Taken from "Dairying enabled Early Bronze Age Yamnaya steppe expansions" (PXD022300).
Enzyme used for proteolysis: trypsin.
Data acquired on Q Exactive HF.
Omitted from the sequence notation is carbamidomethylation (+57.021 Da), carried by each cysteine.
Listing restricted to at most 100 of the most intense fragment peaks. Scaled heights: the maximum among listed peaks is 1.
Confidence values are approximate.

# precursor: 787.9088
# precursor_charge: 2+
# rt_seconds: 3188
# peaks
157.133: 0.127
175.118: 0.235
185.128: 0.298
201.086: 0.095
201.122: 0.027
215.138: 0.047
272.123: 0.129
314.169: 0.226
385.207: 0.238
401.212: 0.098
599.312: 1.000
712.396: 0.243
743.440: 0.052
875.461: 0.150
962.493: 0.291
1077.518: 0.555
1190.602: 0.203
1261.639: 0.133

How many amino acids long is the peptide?
14 residues long.

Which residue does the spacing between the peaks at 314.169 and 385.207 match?
The spacing comes out at 71.038. That corresponds to alanine (A), residue mass 71.037.

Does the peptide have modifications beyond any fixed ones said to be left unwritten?
No, none.

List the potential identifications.
LAEALDSYIPTPER (confidence 0.99)

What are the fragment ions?
175.118: y1 +R, 401.212: y3 +PE, 599.312: y5 +PT, 712.396: y6 +I, 875.461: y7 +Y, 962.493: y8 +S, 1077.518: y9 +D, 1190.602: y10 +L, 1261.639: y11 +A, 185.128: b2 +LA, 314.169: b3 +E, 385.207: b4 +A, 157.133: a2, 201.086: AE internal, 272.123: AEA internal

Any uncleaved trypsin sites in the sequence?
No site was missed.

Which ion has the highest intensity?
The ion y5 gives the peak at m/z 599.312; it corresponds to the last 5 residues (PTPER), charge 1+.

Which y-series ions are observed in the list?
y1, y3, y5, y6, y7, y8, y9, y10 and y11.

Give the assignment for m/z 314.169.
Assignment for m/z 314.169: b3, i.e. the first 3 residues (LAE), charge 1+.